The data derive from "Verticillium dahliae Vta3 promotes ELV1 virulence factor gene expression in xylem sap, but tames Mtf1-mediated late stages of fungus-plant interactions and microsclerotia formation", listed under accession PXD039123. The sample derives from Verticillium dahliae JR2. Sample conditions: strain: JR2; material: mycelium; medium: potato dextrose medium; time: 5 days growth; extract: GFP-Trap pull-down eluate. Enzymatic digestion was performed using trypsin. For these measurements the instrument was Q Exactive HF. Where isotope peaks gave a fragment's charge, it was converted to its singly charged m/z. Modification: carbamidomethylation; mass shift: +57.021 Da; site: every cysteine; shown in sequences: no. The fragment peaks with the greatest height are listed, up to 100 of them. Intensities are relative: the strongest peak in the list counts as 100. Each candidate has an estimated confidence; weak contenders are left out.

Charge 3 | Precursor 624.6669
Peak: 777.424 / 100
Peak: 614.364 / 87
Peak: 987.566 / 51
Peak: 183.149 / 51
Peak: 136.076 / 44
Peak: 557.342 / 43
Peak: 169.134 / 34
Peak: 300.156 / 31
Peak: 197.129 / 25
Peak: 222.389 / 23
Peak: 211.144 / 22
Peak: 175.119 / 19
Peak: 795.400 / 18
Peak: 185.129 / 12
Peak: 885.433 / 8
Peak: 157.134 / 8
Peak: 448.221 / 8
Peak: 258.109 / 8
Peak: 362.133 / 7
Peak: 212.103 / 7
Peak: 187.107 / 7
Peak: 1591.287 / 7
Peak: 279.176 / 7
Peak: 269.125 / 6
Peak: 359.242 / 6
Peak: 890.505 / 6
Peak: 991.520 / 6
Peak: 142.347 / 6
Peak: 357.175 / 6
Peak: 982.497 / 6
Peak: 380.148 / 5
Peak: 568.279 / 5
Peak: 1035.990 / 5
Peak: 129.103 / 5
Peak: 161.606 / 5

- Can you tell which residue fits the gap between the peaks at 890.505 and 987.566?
  It works out to 97.061, which fits proline (P) (residue mass 97.053).

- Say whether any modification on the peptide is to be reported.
  Negative.

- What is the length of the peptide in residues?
  Residue count: 18.

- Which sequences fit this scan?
  #1 LADVAGTQEPIYGPTAIR (confidence 99%)

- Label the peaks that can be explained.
  136.076 -> imm Y, 157.134 -> a2, 175.119 -> y1, 183.149 -> internal PI-CO, 185.129 -> b2, 211.144 -> internal PI, 258.109 -> internal QE, 279.176 -> y5++, 300.156 -> b3, 359.242 -> y3, 557.342 -> y5, 614.364 -> y6, 777.424 -> y7, 885.433 -> b9, 890.505 -> y8, 982.497 -> b10, 987.566 -> y9

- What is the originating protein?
  Histone H4 (VDGE_00524, A0A444S8Z6), residues 9 to 26; number of other genes with the same peptide: 1.

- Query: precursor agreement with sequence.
  The error is 0.0 ppm relative to the theoretical m/z of 624.6669.

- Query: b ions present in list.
  b2, b3, b9 and b10.

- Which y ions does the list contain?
  y1, y3, y5, y6, y7, y8 and y9.